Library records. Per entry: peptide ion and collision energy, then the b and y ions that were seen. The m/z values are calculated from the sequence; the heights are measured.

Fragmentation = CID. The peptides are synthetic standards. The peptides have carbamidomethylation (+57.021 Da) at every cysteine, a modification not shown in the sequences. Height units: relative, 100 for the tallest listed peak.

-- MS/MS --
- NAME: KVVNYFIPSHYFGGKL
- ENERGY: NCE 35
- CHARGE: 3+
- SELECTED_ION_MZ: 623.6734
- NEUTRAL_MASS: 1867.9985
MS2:
- 221.145 ... 1 = b4++
- 228.171 ... 2 = b2
- 260.197 ... 2 = y2
- 261.158 ... 2 = y5++
- 302.676 ... 1 = b5++
- 317.218 ... 2 = y3
- 327.239 ... 3 = b3
- 374.240 ... 6 = y4
- 376.211 ... 8 = b6++
- 411.219 ... 17 = y7++
- 432.753 ... 2 = b7++
- 441.282 ... 2 = b4
- 454.735 ... 2 = y8++
- 481.279 ... 1 = b8++
- 503.261 ... 88 = y9++
- 521.308 ... 27 = y5
- 559.803 ... 11 = y10++
- 593.324 ... 21 = b10++
- 604.345 ... 30 = b5
- 633.338 ... 7 = y11++
- 674.856 ... 23 = b11++
- 684.372 ... 31 = y6
- 714.869 ... 6 = y12++
- 748.390 ... 17 = b12++
- 751.414 ... 68 = b6
- 771.891 ... 22 = y13++
- 776.901 ... 12 = b13++
- 805.412 ... 37 = b14++
- 821.425 ... 79 = y14++
- 821.430 ... 79 = y7
- 864.498 ... 75 = b7
- 869.459 ... 59 = b15++
- 870.959 ... 68 = y15++
- 908.462 ... 11 = y8
- 961.551 ... 1 = b8
- 1005.515 ... 100 = y9
- 1048.583 ... 9 = b9
- 1118.599 ... 8 = y10
- 1185.641 ... 1 = b10
- 1265.668 ... 3 = y11
- 1348.705 ... 1 = b11
- 1428.731 ... 1 = y12
- 1495.773 ... 1 = b12
- 1542.774 ... 1 = y13
- 1552.795 ... 1 = b13
- 1609.816 ... 1 = b14

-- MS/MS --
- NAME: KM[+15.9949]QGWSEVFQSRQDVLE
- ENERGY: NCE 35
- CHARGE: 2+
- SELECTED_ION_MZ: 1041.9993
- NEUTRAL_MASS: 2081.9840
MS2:
- 360.213 ... 1 = y3
- 404.196 ... 1 = b3
- 461.218 ... 1 = b4
- 475.240 ... 1 = y4
- 555.258 ... 2 = b9++
- 561.283 ... 1 = y9++
- 603.298 ... 2 = y5
- 619.287 ... 2 = b10++
- 647.297 ... 4 = b5
- 675.338 ... 1 = y11++
- 734.329 ... 3 = b6
- 740.854 ... 3 = b12++
- 759.400 ... 9 = y6
- 804.883 ... 5 = b13++
- 840.405 ... 3 = y14++
- 846.432 ... 29 = y7
- 862.396 ... 58 = b14++
- 863.372 ... 9 = b7
- 904.434 ... 12 = y15++
- 911.931 ... 35 = b15++
- 962.440 ... 13 = b8
- 968.473 ... 100 = b16++
- 974.490 ... 21 = y8
- 977.952 ... 22 = y16++
- 1109.508 ... 7 = b9
- 1121.559 ... 45 = y9
- 1220.627 ... 27 = y10
- 1237.567 ... 7 = b10
- 1324.599 ... 3 = b11
- 1349.670 ... 13 = y11
- 1436.702 ... 31 = y12
- 1480.700 ... 4 = b12
- 1608.759 ... 1 = b13
- 1622.781 ... 5 = y13
- 1679.802 ... 15 = y14
- 1723.786 ... 1 = b14
- 1807.861 ... 7 = y15
- 1822.854 ... 1 = b15
- 1954.896 ... 2 = y16

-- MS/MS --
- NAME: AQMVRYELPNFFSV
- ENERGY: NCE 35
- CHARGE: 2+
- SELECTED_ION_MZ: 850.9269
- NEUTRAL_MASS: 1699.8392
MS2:
- 331.143 ... 1 = b3
- 352.187 ... 3 = y3
- 430.212 ... 1 = b4
- 496.255 ... 1 = b8++
- 499.255 ... 1 = y4
- 586.313 ... 2 = b5
- 601.803 ... 1 = b10++
- 613.298 ... 1 = y5
- 636.325 ... 1 = y10++
- 675.337 ... 15 = b11++
- 710.351 ... 73 = y6
- 748.871 ... 40 = b12++
- 749.376 ... 40 = b6
- 751.379 ... 2 = y12++
- 815.408 ... 2 = y13++
- 823.435 ... 15 = y7
- 878.419 ... 16 = b7
- 952.477 ... 1 = y8
- 991.503 ... 100 = b8
- 1088.556 ... 2 = b9
- 1115.541 ... 2 = y9
- 1202.599 ... 3 = b10
- 1271.642 ... 2 = y10
- 1349.667 ... 9 = b11
- 1370.710 ... 1 = y11
- 1496.735 ... 1 = b12
- 1501.751 ... 1 = y12
- 1583.767 ... 1 = b13

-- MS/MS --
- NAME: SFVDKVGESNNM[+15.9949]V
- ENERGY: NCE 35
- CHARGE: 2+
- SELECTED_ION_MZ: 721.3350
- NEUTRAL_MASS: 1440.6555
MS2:
- 235.108 ... 12 = b2
- 265.122 ... 5 = y2
- 334.176 ... 10 = b3
- 338.687 ... 1 = b6++
- 379.165 ... 9 = y3
- 449.203 ... 14 = b4
- 475.235 ... 1 = b9++
- 493.208 ... 11 = y4
- 497.237 ... 1 = y9++
- 532.256 ... 1 = b10++
- 554.751 ... 4 = y10++
- 577.298 ... 24 = b5
- 580.240 ... 75 = y5
- 589.278 ... 5 = b11++
- 604.285 ... 62 = y11++
- 662.796 ... 94 = b12++
- 676.366 ... 81 = b6
- 709.282 ... 22 = y6
- 733.388 ... 25 = b7
- 766.304 ... 78 = y7
- 862.430 ... 100 = b8
- 865.372 ... 41 = y8
- 949.463 ... 15 = b9
- 993.467 ... 18 = y9
- 1063.505 ... 18 = b10
- 1108.494 ... 44 = y10
- 1177.548 ... 13 = b11
- 1207.562 ... 13 = y11
- 1324.584 ... 1 = b12

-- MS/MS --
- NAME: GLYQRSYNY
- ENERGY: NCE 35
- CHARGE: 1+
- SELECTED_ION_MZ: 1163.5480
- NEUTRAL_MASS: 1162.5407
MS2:
- 334.176 ... 2 = b3
- 459.187 ... 1 = y3
- 462.235 ... 4 = b4
- 546.219 ... 1 = y4
- 618.336 ... 55 = b5
- 702.321 ... 14 = y5
- 705.368 ... 15 = b6
- 830.379 ... 12 = y6
- 868.431 ... 17 = b7
- 982.474 ... 100 = b8
- 993.442 ... 10 = y7
- 1106.526 ... 2 = y8

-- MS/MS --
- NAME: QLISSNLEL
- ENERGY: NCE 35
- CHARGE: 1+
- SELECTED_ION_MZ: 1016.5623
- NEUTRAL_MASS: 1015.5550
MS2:
- 355.234 ... 7 = b3
- 374.229 ... 2 = y3
- 442.266 ... 6 = b4
- 488.271 ... 1 = y4
- 529.298 ... 3 = b5
- 575.304 ... 4 = y5
- 643.341 ... 23 = b6
- 662.336 ... 24 = y6
- 756.425 ... 34 = b7
- 775.420 ... 21 = y7
- 885.468 ... 100 = b8
- 888.504 ... 1 = y8

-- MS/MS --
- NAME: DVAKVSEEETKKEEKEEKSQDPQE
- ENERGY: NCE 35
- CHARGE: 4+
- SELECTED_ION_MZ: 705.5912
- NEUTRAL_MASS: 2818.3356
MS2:
- 215.103 ... 2 = b2
- 257.155 ... 1 = b5++
- 276.119 ... 2 = y2
- 286.140 ... 1 = b3
- 365.193 ... 1 = b7++
- 373.172 ... 36 = y3
- 406.207 ... 1 = b11+++
- 414.235 ... 2 = b4
- 416.196 ... 1 = y7++
- 429.714 ... 1 = b8++
- 488.199 ... 4 = y4
- 492.555 ... 1 = y12+++
- 494.235 ... 1 = b9++
- 513.303 ... 6 = b5
- 535.253 ... 1 = y13+++
- 544.759 ... 1 = b10++
- 545.238 ... 1 = y9++
- 577.632 ... 14 = b15+++
- 577.951 ... 14 = y14+++
- 600.335 ... 5 = b6
- 608.806 ... 3 = b11++
- 609.286 ... 4 = y10++
- 611.634 ... 9 = y15+++
- 616.257 ... 2 = y5
- 620.646 ... 8 = b16+++
- 654.648 ... 8 = y16+++
- 663.660 ... 10 = b17+++
- 672.854 ... 13 = b12++
- 673.807 ... 17 = y11++
- 697.662 ... 30 = y17+++
- 729.378 ... 8 = b7
- 735.369 ... 2 = b19+++
- 737.375 ... 11 = b13++
- 738.328 ... 5 = y12++
- 769.687 ... 11 = y19+++
- 778.055 ... 21 = b20+++
- 801.896 ... 10 = b14++
- 802.376 ... 10 = y13++
- 802.710 ... 24 = y20+++
- 831.384 ... 4 = y7
- 845.408 ... 8 = y21+++
- 848.749 ... 21 = b22+++
- 858.420 ... 7 = b8
- 865.944 ... 7 = b15++
- 866.423 ... 7 = y14++
- 869.087 ... 27 = y22+++
- 891.435 ... 100 = b23+++
- 916.947 ... 4 = y15++
- 930.465 ... 2 = b16++
- 960.427 ... 4 = y8
- 981.469 ... 1 = y16++
- 987.463 ... 4 = b9
- 994.987 ... 2 = b17++
- 1045.990 ... 1 = y17++
- 1059.034 ... 2 = b18++
- 1088.511 ... 2 = b10
- 1089.469 ... 3 = y9
- 1102.550 ... 1 = b19++
- 1154.027 ... 1 = y19++
- 1166.579 ... 1 = b20++
- 1203.561 ... 1 = y20++
- 1216.606 ... 1 = b11
- 1217.564 ... 1 = y10
- 1224.093 ... 3 = b21++
- 1272.619 ... 1 = b22++
- 1344.701 ... 1 = b12
- 1346.607 ... 1 = y11
- 1473.743 ... 1 = b13
- 1730.881 ... 1 = b15

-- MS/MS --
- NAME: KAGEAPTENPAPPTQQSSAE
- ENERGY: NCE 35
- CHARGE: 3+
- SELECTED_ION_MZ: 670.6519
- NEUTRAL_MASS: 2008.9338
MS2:
- 200.139 ... 1 = b2
- 219.098 ... 2 = y2
- 229.124 ... 1 = b5++
- 306.130 ... 2 = y3
- 328.174 ... 1 = b7++
- 386.203 ... 3 = b4
- 392.695 ... 4 = b8++
- 393.162 ... 4 = y4
- 449.717 ... 4 = b9++
- 457.241 ... 5 = b5
- 498.243 ... 11 = b10++
- 521.220 ... 6 = y5
- 533.762 ... 66 = b11++
- 554.293 ... 6 = b6
- 582.288 ... 7 = b12++
- 630.815 ... 3 = b13++
- 649.279 ... 13 = y6
- 655.341 ... 2 = b7
- 681.338 ... 4 = b14++
- 745.368 ... 7 = b15++
- 750.326 ... 1 = y7
- 784.384 ... 5 = b8
- 809.397 ... 13 = b16++
- 847.379 ... 4 = y8
- 852.913 ... 9 = b17++
- 896.429 ... 28 = b18++
- 898.427 ... 7 = b9
- 931.948 ... 100 = b19++
- 944.432 ... 85 = y9
- 995.479 ... 2 = b10
- 1015.469 ... 1 = y10
- 1066.516 ... 15 = b11
- 1112.522 ... 2 = y11
- 1163.569 ... 1 = b12
- 1226.565 ... 1 = y12
- 1260.622 ... 1 = b13
- 1456.655 ... 1 = y14